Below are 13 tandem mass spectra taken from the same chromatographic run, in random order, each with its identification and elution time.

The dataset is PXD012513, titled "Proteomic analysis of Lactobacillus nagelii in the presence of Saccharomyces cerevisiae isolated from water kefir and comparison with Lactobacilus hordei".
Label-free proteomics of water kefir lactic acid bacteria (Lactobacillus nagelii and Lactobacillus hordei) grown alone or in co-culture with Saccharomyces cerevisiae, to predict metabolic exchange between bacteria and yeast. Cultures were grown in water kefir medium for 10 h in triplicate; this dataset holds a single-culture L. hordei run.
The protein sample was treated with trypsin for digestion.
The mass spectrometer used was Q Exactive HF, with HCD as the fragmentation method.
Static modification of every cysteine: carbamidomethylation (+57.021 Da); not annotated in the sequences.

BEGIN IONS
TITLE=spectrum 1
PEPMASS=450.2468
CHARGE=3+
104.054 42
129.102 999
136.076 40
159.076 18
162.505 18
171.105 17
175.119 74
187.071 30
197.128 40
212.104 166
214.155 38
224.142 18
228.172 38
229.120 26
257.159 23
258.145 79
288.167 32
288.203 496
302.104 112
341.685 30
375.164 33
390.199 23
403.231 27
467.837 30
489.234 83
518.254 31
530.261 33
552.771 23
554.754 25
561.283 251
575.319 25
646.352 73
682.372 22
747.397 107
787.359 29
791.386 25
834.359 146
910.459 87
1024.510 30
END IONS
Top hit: VKPNYTKDDIR [near certain]
Annotated peaks: 136.076 -> Y immonium | 175.119 -> y1 | 228.172 -> b2 | 288.203 -> y2 | 375.164 -> internal PNY | 403.231 -> y3 | 518.254 -> y4 | 552.771 -> y9-NH3^2 | 561.283 -> y9^2 | 646.352 -> y5 | 747.397 -> y6 | 910.459 -> y7 | 1024.510 -> y8
Eluted at 27.3 min

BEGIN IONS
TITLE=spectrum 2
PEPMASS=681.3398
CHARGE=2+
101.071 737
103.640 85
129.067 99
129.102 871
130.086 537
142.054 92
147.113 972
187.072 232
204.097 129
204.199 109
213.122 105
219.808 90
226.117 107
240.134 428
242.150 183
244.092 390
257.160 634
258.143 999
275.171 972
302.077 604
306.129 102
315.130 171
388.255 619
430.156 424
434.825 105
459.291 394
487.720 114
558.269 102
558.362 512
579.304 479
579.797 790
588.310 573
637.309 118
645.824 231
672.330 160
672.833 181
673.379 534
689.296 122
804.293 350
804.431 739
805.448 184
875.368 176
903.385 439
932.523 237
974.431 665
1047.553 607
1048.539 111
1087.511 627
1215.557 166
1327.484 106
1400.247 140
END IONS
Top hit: ADQDKMDVALQK [near certain]
Annotated peaks: 101.071 -> Q immonium | 129.102 -> y1-H2O | 130.086 -> y1-NH3 | 147.113 -> y1 | 187.072 -> b2 | 242.150 -> internal LQ | 244.092 -> internal DQ | 257.160 -> y2-H2O | 258.143 -> y2-NH3 | 275.171 -> y2 | 315.130 -> b3 | 388.255 -> y3 | 430.156 -> b4 | 459.291 -> y4 | 487.720 -> b9^2 | 558.362 -> y5 | 579.304 -> y10-H2O^2 | 579.797 -> y10-NH3^2 | 588.310 -> y10^2 | 637.309 -> y11-NH3^2 | 645.824 -> y11^2 | 672.330 -> precursor-H2O^2 | 672.833 -> precursor-NH3^2 | 673.379 -> y6 | 689.296 -> b6 | 804.431 -> y7 | 903.385 -> b8 | 932.523 -> y8 | 974.431 -> b9 | 1047.553 -> y9 | 1087.511 -> b10 | 1215.557 -> b11
Eluted at 40.6 min

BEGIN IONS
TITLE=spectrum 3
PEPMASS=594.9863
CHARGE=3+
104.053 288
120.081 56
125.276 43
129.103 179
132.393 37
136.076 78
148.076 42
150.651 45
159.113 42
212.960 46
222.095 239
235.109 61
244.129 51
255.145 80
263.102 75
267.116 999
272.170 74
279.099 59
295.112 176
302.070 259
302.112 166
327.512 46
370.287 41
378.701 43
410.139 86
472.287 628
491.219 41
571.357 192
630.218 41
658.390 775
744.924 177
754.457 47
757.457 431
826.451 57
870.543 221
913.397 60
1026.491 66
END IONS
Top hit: MYDFLDKLVSVSLPR [near certain]
Annotated peaks: 104.053 -> M immonium | 120.081 -> F immonium | 136.076 -> Y immonium | 235.109 -> internal DF-CO | 244.129 -> internal DK | 255.145 -> y2-NH3 | 263.102 -> internal DF | 267.116 -> a2 | 272.170 -> y2 | 279.099 -> internal YD | 295.112 -> b2 | 410.139 -> b3 | 472.287 -> y4 | 571.357 -> y5 | 658.390 -> y6 | 744.924 -> y13^2 | 757.457 -> y7 | 826.451 -> y14^2 | 870.543 -> y8 | 1026.491 -> b8
Eluted at 118.9 min

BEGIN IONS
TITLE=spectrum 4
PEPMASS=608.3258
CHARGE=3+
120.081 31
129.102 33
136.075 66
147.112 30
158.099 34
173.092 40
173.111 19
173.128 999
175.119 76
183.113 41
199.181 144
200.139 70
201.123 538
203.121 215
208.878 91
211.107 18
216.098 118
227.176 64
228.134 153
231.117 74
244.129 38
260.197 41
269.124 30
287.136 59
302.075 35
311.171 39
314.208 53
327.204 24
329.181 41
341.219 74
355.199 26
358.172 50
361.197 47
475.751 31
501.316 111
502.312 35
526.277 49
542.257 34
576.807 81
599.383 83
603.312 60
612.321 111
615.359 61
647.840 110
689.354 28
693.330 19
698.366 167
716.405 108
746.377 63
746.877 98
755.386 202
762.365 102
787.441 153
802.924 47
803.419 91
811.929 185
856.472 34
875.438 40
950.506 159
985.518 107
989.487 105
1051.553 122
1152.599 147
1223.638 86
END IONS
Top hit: SLLNTAATTYATNPTKR [near certain]
Annotated peaks: 136.075 -> Y immonium | 173.092 -> internal TA | 173.128 -> a2 | 175.119 -> y1 | 183.113 -> b2-H2O | 199.181 -> internal LL-CO | 200.139 -> internal LN-CO | 201.123 -> b2 | 216.098 -> internal NT | 227.176 -> internal LL | 228.134 -> internal LN | 244.129 -> internal TAA | 269.124 -> internal NTA-H2O | 287.136 -> internal NTA | 311.171 -> internal LNT-H2O | 314.208 -> b3 | 327.204 -> internal PTK | 329.181 -> internal LNT | 341.219 -> internal LLN | 358.172 -> internal NTAA | 475.751 -> y8^2 | 501.316 -> y4 | 526.277 -> y9^2 | 576.807 -> y10^2 | 603.312 -> y11-H2O^2 | 612.321 -> y11^2 | 615.359 -> y5 | 647.840 -> y12^2 | 689.354 -> y13-H2O^2 | 698.366 -> y13^2 | 716.405 -> y6 | 746.377 -> y14-H2O^2 | 746.877 -> y14-NH3^2 | 755.386 -> y14^2 | 787.441 -> y7 | 802.924 -> y15-H2O^2 | 803.419 -> y15-NH3^2 | 811.929 -> y15^2 | 950.506 -> y8 | 1051.553 -> y9 | 1152.599 -> y10 | 1223.638 -> y11
Eluted at 63.2 min

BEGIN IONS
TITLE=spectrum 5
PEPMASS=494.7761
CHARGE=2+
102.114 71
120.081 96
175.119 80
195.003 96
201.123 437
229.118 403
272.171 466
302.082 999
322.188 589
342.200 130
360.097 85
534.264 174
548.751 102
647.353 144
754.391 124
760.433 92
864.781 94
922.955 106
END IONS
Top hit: DLILPDFR [near certain]
Annotated peaks: 120.081 -> F immonium | 175.119 -> y1 | 201.123 -> a2 | 229.118 -> b2 | 322.188 -> y2 | 342.200 -> b3 | 534.264 -> y4 | 647.353 -> y5 | 760.433 -> y6
Eluted at 97.0 min

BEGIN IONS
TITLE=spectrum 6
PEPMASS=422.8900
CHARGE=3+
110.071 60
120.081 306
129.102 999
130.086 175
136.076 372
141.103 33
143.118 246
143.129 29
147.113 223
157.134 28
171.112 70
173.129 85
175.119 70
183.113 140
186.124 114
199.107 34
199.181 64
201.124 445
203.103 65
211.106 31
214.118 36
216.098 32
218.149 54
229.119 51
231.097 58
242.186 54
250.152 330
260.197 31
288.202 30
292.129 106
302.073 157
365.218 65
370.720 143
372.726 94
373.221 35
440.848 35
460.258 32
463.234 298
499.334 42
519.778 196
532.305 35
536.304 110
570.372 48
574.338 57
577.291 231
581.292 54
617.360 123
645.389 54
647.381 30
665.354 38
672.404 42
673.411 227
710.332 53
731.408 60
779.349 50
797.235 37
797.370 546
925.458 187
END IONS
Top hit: IDIKSESEFAK [near certain]
Annotated peaks: 120.081 -> F immonium | 129.102 -> y1-H2O | 130.086 -> y1-NH3 | 147.113 -> y1 | 183.113 -> y3^2 | 201.124 -> a2 | 211.106 -> b2-H2O | 218.149 -> y2 | 229.119 -> b2 | 242.186 -> internal IK | 365.218 -> y3 | 463.234 -> y8^2 | 519.778 -> y9^2 | 577.291 -> y10^2 | 581.292 -> y5 | 710.332 -> y6 | 779.349 -> y7-H2O | 797.370 -> y7 | 925.458 -> y8
Eluted at 51.9 min

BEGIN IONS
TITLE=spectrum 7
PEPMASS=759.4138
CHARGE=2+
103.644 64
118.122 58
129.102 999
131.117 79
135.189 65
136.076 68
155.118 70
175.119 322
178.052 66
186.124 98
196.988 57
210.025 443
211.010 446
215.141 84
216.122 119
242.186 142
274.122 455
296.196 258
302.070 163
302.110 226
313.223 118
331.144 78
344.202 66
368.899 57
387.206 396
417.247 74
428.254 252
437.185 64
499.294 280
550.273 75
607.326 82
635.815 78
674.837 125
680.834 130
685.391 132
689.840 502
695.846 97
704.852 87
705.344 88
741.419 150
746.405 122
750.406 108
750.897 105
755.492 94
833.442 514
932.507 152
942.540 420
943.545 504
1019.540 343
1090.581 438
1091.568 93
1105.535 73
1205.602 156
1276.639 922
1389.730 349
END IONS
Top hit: KLADASVSTVEIER [near certain]
Annotated peaks: 175.119 -> y1 | 242.186 -> b2 | 296.196 -> b3-NH3 | 313.223 -> b3 | 417.247 -> y3 | 428.254 -> b4 | 499.294 -> b5 | 685.391 -> b7 | 746.405 -> y6 | 750.406 -> precursor-H2O^2 | 750.897 -> precursor-NH3^2 | 833.442 -> y7 | 932.507 -> y8 | 1019.540 -> y9 | 1090.581 -> y10 | 1205.602 -> y11 | 1276.639 -> y12 | 1389.730 -> y13
Eluted at 54.8 min

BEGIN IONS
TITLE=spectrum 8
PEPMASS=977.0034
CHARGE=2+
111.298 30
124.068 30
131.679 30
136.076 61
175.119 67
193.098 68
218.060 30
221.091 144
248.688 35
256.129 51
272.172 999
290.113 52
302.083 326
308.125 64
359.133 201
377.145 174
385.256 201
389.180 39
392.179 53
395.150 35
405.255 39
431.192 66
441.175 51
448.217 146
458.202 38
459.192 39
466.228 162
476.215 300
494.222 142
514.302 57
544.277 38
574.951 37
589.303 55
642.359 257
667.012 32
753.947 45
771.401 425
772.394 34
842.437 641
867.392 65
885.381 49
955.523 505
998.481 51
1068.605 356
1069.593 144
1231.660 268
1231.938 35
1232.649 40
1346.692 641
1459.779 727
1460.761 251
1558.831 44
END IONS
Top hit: GYSSVIDYLLAEQEIPR [near certain]
Annotated peaks: 136.076 -> Y immonium | 175.119 -> y1 | 193.098 -> a2 | 221.091 -> b2 | 272.172 -> y2 | 290.113 -> b3-H2O | 308.125 -> b3 | 377.145 -> b4-H2O | 385.256 -> y3 | 392.179 -> internal IDY | 395.150 -> b4 | 466.228 -> a5 | 476.215 -> b5-H2O | 494.222 -> b5 | 514.302 -> y4 | 589.303 -> b6-H2O | 642.359 -> y5 | 771.401 -> y6 | 842.437 -> y7 | 867.392 -> b8-H2O | 955.523 -> y8 | 998.481 -> b9 | 1068.605 -> y9 | 1231.660 -> y10 | 1346.692 -> y11 | 1459.779 -> y12 | 1558.831 -> y13
Eluted at 117.0 min

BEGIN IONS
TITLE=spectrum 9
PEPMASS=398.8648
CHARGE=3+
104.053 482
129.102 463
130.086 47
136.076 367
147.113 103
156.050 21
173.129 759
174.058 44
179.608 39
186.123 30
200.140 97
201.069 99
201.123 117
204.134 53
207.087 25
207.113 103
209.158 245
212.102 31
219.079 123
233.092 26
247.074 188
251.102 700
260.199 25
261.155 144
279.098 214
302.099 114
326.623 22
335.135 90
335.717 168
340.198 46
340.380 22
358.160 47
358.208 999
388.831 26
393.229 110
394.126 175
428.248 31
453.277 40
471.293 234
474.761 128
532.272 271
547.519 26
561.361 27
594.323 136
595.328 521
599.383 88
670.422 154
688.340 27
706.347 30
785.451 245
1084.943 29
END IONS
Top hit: MDYDAKLPGGK [near certain]
Annotated peaks: 104.053 -> M immonium | 129.102 -> y1-H2O | 130.086 -> y1-NH3 | 136.076 -> Y immonium | 147.113 -> y1 | 179.608 -> y4^2 | 186.123 -> y2-H2O | 200.140 -> internal AK | 204.134 -> y2 | 212.102 -> internal PGG | 219.079 -> a2 | 247.074 -> b2 | 251.102 -> internal DY-CO | 261.155 -> y3 | 279.098 -> internal DY | 335.717 -> y7^2 | 340.198 -> y4-H2O | 358.208 -> y4 | 393.229 -> y8^2 | 394.126 -> internal DYD | 428.248 -> internal DAKL | 471.293 -> y5 | 474.761 -> y9^2 | 532.272 -> y10^2 | 599.383 -> y6 | 670.422 -> y7 | 785.451 -> y8
Eluted at 47.4 min

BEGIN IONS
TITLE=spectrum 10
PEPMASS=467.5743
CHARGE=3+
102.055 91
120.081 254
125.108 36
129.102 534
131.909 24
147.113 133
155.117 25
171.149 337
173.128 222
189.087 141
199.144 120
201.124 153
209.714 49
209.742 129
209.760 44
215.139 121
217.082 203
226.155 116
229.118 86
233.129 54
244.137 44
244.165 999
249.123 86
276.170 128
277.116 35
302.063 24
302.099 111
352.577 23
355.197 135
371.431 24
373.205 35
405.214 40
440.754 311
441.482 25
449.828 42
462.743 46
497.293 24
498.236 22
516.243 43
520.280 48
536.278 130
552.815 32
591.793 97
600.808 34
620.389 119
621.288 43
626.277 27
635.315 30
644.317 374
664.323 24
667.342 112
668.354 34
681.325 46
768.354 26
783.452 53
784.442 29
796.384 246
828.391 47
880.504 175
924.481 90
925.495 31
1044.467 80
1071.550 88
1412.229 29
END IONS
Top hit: LSEFKEFFEPK [near certain]
Annotated peaks: 102.055 -> E immonium | 120.081 -> F immonium | 129.102 -> y1-H2O | 147.113 -> y1 | 173.128 -> a2 | 189.087 -> internal SE-CO | 201.124 -> b2 | 217.082 -> internal SE | 226.155 -> y2-H2O | 244.165 -> y2 | 249.123 -> internal EF-CO | 276.170 -> internal FK | 277.116 -> internal EF | 355.197 -> y3-H2O | 373.205 -> y3 | 405.214 -> internal EFK | 462.743 -> y7^2 | 520.280 -> y4 | 536.278 -> y8^2 | 591.793 -> y9-H2O^2 | 600.808 -> y9^2 | 635.315 -> y10-H2O^2 | 644.317 -> y10^2 | 667.342 -> y5 | 796.384 -> y6 | 924.481 -> y7 | 1071.550 -> y8
Eluted at 80.4 min

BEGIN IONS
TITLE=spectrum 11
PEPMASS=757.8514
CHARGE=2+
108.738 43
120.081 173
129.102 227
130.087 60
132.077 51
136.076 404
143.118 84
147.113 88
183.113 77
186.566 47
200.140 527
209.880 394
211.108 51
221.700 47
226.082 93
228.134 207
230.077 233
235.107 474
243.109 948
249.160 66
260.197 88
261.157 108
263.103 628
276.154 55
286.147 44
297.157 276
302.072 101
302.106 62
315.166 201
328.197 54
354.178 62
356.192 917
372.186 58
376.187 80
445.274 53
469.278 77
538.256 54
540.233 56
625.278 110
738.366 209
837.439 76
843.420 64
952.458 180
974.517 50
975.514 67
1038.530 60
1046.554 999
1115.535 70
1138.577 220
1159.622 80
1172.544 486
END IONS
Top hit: GDGLGYDVLSFDEK [near certain]
Annotated peaks: 120.081 -> F immonium | 129.102 -> y1-H2O | 130.087 -> y1-NH3 | 136.076 -> Y immonium | 147.113 -> y1 | 228.134 -> internal GLG | 230.077 -> b3 | 276.154 -> y2 | 538.256 -> y4 | 625.278 -> y5 | 738.366 -> y6 | 837.439 -> y7 | 952.458 -> y8 | 1115.535 -> y9 | 1172.544 -> y10
Eluted at 91.7 min

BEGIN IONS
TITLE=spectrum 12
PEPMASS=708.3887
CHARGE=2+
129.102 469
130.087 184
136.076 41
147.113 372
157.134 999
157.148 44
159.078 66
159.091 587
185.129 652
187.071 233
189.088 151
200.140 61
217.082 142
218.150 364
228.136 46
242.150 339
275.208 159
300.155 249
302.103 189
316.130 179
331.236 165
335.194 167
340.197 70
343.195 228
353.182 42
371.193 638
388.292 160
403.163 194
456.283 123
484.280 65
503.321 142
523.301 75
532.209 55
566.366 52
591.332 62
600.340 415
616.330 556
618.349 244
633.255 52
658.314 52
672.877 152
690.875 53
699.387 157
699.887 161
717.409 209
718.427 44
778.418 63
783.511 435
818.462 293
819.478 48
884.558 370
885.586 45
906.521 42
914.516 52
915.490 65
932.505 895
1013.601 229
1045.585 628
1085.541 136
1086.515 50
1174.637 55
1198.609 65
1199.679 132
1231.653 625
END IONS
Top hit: ALGEINTVDDLKK [near certain]
Annotated peaks: 129.102 -> y1-H2O | 130.087 -> y1-NH3 | 147.113 -> y1 | 157.134 -> a2 | 159.078 -> internal GE-CO | 185.129 -> b2 | 187.071 -> internal GE | 200.140 -> internal IN-CO | 228.136 -> internal IN | 242.150 -> b3 | 275.208 -> y2 | 300.155 -> internal LGE | 343.195 -> a4 | 353.182 -> b4-H2O | 371.193 -> b4 | 388.292 -> y3 | 456.283 -> a5 | 484.280 -> b5 | 503.321 -> y4 | 523.301 -> y9^2 | 600.340 -> y5-H2O | 616.330 -> y11^2 | 618.349 -> y5 | 672.877 -> y12^2 | 699.387 -> precursor-H2O^2 | 699.887 -> precursor-H2O^2 iso1 | 717.409 -> y6 | 818.462 -> y7 | 932.505 -> y8 | 1045.585 -> y9 | 1174.637 -> y10 | 1231.653 -> y11
Another precursor seems to contribute: SEWETPNKIIAK (2+, m/z 708.38): 217.082 -> b2 | 218.150 -> y2 | 331.236 -> y3 | 403.163 -> b3 | 633.255 -> b5 | 783.511 -> y7 | 884.558 -> y8 | 1013.601 -> y9 | 1198.609 -> b10 | 1199.679 -> y10
Eluted at 58.0 min

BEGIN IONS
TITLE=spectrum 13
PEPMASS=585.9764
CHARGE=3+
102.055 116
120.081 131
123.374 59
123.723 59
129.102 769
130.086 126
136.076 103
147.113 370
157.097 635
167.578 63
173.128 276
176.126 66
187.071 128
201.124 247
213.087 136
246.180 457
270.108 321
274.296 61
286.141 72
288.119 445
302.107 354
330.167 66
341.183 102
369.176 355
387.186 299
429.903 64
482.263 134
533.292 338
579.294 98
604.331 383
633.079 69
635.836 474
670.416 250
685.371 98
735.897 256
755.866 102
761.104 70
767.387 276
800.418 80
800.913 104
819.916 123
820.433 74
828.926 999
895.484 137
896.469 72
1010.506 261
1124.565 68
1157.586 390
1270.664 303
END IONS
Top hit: VGETVLFDKYAGTEVK [near certain]
Annotated peaks: 102.055 -> E immonium | 120.081 -> F immonium | 129.102 -> a2 | 130.086 -> y1-NH3 | 136.076 -> Y immonium | 147.113 -> y1 | 157.097 -> b2 | 173.128 -> internal TV-CO | 187.071 -> internal GE | 201.124 -> internal TV | 246.180 -> y2 | 270.108 -> internal GET-H2O | 286.141 -> b3 | 288.119 -> internal GET | 330.167 -> internal ETV | 369.176 -> b4-H2O | 387.186 -> b4 | 533.292 -> y5 | 579.294 -> y10^2 | 604.331 -> y6 | 635.836 -> y11^2 | 685.371 -> y12^2 | 735.897 -> y13^2 | 755.866 -> b14^2 | 767.387 -> y7 | 800.418 -> y14^2 | 800.913 -> y14^2 iso1 | 819.916 -> y15-H2O^2 | 828.926 -> y15^2 | 895.484 -> y8 | 1010.506 -> y9 | 1157.586 -> y10 | 1270.664 -> y11
Eluted at 72.4 min